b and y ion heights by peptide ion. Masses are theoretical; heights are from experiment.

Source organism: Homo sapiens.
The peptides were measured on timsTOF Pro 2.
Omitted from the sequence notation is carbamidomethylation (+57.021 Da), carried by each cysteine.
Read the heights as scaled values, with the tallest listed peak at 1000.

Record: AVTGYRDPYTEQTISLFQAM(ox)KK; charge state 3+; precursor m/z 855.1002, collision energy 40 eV
272.160 = 317 <b(3)+>
275.208 = 129 <y(2)+>
311.173 = 248 <y(5)++>
329.182 = 248 <b(4)+>
382.190 = 366 <b(7)++>
384.707 = 297 <y(6)++>
422.243 = 584 <y(3)+>
441.249 = 173 <y(7)++>
484.765 = 257 <y(8)++>
492.245 = 262 <b(5)+>
493.280 = 74 <y(4)+>
512.248 = 129 <b(9)++>
541.307 = 752 <y(9)++>
562.772 = 252 <b(10)++>
591.831 = 277 <y(10)++>
621.339 = 302 <y(5)+>
627.293 = 124 <b(11)++>
648.346 = 54 <b(6)+>
655.860 = 337 <y(11)++>
691.323 = 203 <b(12)++>
720.382 = 203 <y(12)++>
741.847 = 282 <b(13)++>
763.373 = 238 <b(7)+>
768.407 = 1000 <y(6)+>
770.906 = 173 <y(13)++>
841.905 = 302 <b(15)++>
860.426 = 153 <b(8)+>
881.491 = 49 <y(7)+>
968.523 = 243 <y(8)+>
1023.489 = 257 <b(9)+>
1036.528 = 49 <y(17)++>
1071.529 = 277 <b(19)++>
1081.607 = 252 <y(9)+>
1124.537 = 188 <b(10)+>
1146.570 = 163 <y(19)++>
1182.655 = 198 <y(10)+>
1197.094 = 213 <y(20)++>
1253.580 = 129 <b(11)+>
1310.714 = 134 <y(11)+>
1381.638 = 74 <b(12)+>
1439.756 = 59 <y(12)+>
1482.686 = 54 <b(13)+>
1595.770 = 64 <b(14)+>
1682.802 = 282 <b(15)+>

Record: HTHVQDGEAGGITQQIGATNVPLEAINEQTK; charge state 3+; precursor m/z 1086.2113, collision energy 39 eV
505.262 = 80 <y(4)+>
619.305 = 416 <y(5)+>
803.426 = 161 <y(7)+>
836.906 = 503 <b(16)++>
913.486 = 73 <y(17)++>
951.459 = 161 <b(19)++>
1008.480 = 336 <b(20)++>
1032.449 = 175 <b(10)+>
1058.014 = 1000 <b(21)++>
1089.471 = 80 <b(11)+>
1142.605 = 190 <y(10)+>
1227.604 = 182 <b(24)++>
1270.154 = 102 <y(25)++>
1319.665 = 263 <b(26)++>
1456.764 = 146 <y(13)+>
1527.801 = 146 <y(14)+>
1584.823 = 146 <y(15)+>

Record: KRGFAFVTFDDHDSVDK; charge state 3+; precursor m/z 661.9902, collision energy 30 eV
262.140 = 198 <y(2)+>
350.667 = 1000 <y(6)++>
354.203 = 512 <b(6)++>
361.208 = 471 <y(3)+>
403.737 = 463 <b(7)++>
408.180 = 479 <y(7)++>
448.240 = 190 <y(4)+>
454.261 = 231 <b(8)++>
465.694 = 413 <y(8)++>
489.293 = 99 <b(4)+>
527.795 = 744 <b(9)++>
539.228 = 198 <y(9)++>
560.330 = 372 <b(5)+>
563.267 = 471 <y(5)+>
585.309 = 438 <b(10)++>
589.752 = 215 <y(10)++>
639.286 = 174 <y(11)++>
642.822 = 380 <b(11)++>
700.326 = 91 <y(6)+>
707.399 = 554 <b(6)+>
711.352 = 628 <b(12)++>
712.820 = 604 <y(12)++>
806.467 = 198 <b(7)+>
812.381 = 380 <b(14)++>
815.353 = 604 <y(7)+>
861.915 = 471 <b(15)++>
907.515 = 190 <b(8)+>
919.429 = 446 <b(16)++>
928.434 = 331 <y(16)++>
930.380 = 380 <y(8)+>
1054.583 = 182 <b(9)+>
1077.448 = 769 <y(9)+>
1169.610 = 83 <b(10)+>
1178.496 = 207 <y(10)+>
1284.637 = 331 <b(11)+>

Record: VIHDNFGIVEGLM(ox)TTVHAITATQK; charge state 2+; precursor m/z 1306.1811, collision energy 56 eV
350.219 = 455 <b(3)+>
465.246 = 849 <b(4)+>
548.304 = 151 <y(5)+>
579.289 = 409 <b(5)+>
661.388 = 1000 <y(6)+>
726.357 = 167 <b(6)+>
732.425 = 667 <y(7)+>
783.378 = 561 <b(7)+>
896.462 = 879 <b(8)+>
995.531 = 439 <b(9)+>
1069.600 = 576 <y(10)+>
1124.573 = 955 <b(10)+>
1170.648 = 182 <y(11)+>
1317.683 = 530 <y(12)+>
1441.714 = 303 <b(13)+>
1487.789 = 182 <y(14)+>

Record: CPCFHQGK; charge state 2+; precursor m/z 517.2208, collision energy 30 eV
332.193 = 481 <y(3)+>
418.121 = 1000 <b(3)+>
469.252 = 185 <y(4)+>
565.190 = 370 <b(4)+>
616.320 = 537 <y(5)+>
776.351 = 444 <y(6)+>
873.404 = 926 <y(7)+>

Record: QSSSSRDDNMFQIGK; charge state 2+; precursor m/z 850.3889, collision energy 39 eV
317.218 = 354 <y(3)+>
445.277 = 738 <y(4)+>
592.345 = 415 <y(5)+>
633.295 = 308 <b(6)+>
748.322 = 354 <b(7)+>
837.429 = 754 <y(7)+>
863.349 = 400 <b(8)+>
977.392 = 600 <b(9)+>
1067.483 = 1000 <y(9)+>
1108.432 = 385 <b(10)+>
1223.584 = 354 <y(10)+>
1255.501 = 662 <b(11)+>
1383.559 = 246 <b(12)+>
1496.643 = 769 <b(13)+>
1553.665 = 539 <b(14)+>
1571.712 = 215 <y(14)+>

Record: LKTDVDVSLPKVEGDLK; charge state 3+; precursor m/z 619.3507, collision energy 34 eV
242.186 = 208 <b(2)+>
260.197 = 613 <y(2)+>
386.216 = 104 <b(7)++>
394.729 = 368 <y(7)++>
432.245 = 104 <y(4)+>
443.256 = 368 <y(8)++>
458.261 = 1000 <b(4)+>
543.314 = 302 <y(10)++>
561.288 = 434 <y(5)+>
592.848 = 406 <y(11)++>
660.356 = 217 <y(6)+>
672.356 = 472 <b(6)+>
699.896 = 132 <y(13)++>
771.425 = 198 <b(7)+>
798.928 = 94 <b(15)++>
807.933 = 443 <y(15)++>
858.457 = 245 <b(8)+>
885.504 = 434 <y(8)+>
998.588 = 236 <y(9)+>
1085.620 = 453 <y(10)+>
1184.688 = 104 <y(11)+>
1299.715 = 283 <y(12)+>

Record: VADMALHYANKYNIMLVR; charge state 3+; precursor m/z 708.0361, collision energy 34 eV
286.140 = 275 <b(3)+>
417.180 = 262 <b(4)+>
488.217 = 550 <b(5)+>
518.312 = 531 <y(4)+>
518.802 = 350 <y(8)++>
601.301 = 288 <b(6)+>
611.342 = 475 <y(10)++>
631.396 = 606 <y(5)+>
689.335 = 162 <b(12)++>
692.874 = 94 <y(11)++>
738.360 = 156 <b(7)+>
745.439 = 206 <y(6)+>
746.356 = 294 <b(13)++>
761.403 = 169 <y(12)++>
853.464 = 288 <y(14)++>
868.418 = 144 <b(15)++>
901.424 = 188 <b(8)+>
908.502 = 1000 <y(7)+>
918.984 = 531 <y(15)++>
972.461 = 288 <b(9)+>
974.495 = 506 <b(17)++>
976.498 = 488 <y(16)++>
1012.016 = 494 <y(17)++>
1036.597 = 150 <y(8)+>
1086.504 = 144 <b(10)+>
1150.640 = 131 <y(9)+>
1214.599 = 137 <b(11)+>
1221.677 = 331 <y(10)+>
1384.741 = 81 <y(11)+>
1521.799 = 62 <y(12)+>

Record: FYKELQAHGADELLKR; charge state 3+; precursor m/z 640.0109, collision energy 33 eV
303.214 = 453 <y(2)+>
311.139 = 490 <b(2)+>
416.298 = 245 <y(3)+>
439.234 = 283 <b(3)+>
509.261 = 283 <b(8)++>
519.788 = 472 <y(9)++>
529.382 = 104 <y(4)+>
537.772 = 208 <b(9)++>
555.307 = 708 <y(10)++>
568.277 = 94 <b(4)+>
619.336 = 123 <y(11)++>
658.425 = 547 <y(5)+>
675.878 = 991 <y(12)++>
681.361 = 236 <b(5)+>
740.399 = 585 <y(13)++>
773.452 = 321 <y(6)+>
804.447 = 1000 <y(14)++>
809.419 = 594 <b(6)+>
844.489 = 226 <y(7)+>
872.457 = 104 <b(15)++>
885.979 = 217 <y(15)++>
901.510 = 972 <y(8)+>
1038.569 = 670 <y(9)+>
1109.606 = 613 <y(10)+>
1389.643 = 123 <b(12)+>